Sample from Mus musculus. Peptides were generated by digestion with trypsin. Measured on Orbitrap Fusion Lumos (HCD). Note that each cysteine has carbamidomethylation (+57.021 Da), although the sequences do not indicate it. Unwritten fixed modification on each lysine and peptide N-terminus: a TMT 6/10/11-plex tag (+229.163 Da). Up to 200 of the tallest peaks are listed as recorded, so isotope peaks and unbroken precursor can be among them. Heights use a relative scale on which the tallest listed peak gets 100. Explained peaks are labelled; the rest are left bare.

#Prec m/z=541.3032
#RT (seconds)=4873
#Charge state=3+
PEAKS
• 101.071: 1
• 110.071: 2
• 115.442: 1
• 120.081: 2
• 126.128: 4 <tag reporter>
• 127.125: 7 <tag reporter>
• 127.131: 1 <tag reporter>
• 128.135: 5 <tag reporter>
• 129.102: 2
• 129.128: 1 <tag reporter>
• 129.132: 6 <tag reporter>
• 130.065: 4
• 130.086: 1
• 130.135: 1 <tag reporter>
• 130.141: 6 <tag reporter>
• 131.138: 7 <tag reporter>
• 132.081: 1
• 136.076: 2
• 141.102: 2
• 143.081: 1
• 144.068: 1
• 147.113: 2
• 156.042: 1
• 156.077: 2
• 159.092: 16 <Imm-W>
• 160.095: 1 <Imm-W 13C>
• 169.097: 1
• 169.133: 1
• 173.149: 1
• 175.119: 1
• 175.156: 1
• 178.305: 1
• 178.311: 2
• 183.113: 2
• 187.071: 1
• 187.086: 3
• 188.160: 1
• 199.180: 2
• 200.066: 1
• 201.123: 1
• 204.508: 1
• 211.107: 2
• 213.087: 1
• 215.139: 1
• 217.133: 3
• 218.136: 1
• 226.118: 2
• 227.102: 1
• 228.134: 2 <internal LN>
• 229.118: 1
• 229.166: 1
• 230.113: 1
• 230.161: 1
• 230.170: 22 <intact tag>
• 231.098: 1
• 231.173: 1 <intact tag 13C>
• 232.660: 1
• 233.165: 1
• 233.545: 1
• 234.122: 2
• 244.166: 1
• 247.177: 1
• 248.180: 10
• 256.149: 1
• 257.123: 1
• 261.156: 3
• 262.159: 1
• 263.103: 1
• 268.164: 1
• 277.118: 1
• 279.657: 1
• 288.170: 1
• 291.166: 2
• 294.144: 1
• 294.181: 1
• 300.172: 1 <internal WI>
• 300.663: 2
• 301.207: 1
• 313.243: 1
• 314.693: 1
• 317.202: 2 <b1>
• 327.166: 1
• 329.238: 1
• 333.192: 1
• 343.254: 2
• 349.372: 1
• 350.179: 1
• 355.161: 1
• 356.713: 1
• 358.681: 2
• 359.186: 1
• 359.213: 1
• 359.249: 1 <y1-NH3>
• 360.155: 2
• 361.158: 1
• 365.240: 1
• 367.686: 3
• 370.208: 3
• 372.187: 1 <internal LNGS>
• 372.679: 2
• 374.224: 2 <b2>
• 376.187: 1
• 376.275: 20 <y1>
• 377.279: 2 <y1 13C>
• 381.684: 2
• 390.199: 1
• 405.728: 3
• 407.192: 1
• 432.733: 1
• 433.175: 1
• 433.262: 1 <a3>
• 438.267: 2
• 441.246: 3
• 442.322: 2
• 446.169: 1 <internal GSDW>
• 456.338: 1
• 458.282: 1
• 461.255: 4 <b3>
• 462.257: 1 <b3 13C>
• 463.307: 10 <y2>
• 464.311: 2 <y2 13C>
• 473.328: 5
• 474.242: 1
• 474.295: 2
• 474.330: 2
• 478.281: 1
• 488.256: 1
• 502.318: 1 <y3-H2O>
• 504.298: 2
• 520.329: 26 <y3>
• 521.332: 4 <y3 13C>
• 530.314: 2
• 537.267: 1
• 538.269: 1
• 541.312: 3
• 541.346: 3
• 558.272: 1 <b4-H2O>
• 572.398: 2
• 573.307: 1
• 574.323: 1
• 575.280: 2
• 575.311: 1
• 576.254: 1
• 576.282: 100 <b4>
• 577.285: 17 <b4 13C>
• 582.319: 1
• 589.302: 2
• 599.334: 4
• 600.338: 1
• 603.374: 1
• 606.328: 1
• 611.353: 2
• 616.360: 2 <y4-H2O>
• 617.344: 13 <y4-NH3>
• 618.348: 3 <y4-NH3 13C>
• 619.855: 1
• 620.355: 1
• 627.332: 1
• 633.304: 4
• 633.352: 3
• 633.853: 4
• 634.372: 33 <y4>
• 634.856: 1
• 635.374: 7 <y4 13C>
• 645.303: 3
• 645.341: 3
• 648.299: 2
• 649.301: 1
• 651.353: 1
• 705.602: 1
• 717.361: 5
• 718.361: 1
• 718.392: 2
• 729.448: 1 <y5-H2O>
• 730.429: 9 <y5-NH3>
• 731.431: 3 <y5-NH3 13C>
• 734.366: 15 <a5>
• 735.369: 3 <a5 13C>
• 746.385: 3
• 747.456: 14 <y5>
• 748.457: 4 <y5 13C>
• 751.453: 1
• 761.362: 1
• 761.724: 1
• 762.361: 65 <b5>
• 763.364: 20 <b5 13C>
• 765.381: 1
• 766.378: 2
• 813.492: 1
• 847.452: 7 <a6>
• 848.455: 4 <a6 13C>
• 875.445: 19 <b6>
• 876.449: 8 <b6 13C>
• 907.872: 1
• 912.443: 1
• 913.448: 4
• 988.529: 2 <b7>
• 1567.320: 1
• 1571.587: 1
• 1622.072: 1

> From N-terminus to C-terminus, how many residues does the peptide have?
Number of residues: 11.

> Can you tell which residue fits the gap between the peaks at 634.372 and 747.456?
Peak-to-peak difference 113.084; matches leucine or isoleucine (L/I), residue mass 113.084.

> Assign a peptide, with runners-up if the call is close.
SGSDWILNGSK [0.99]

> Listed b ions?
b1, b2, b3, b4, b5, b6 and b7.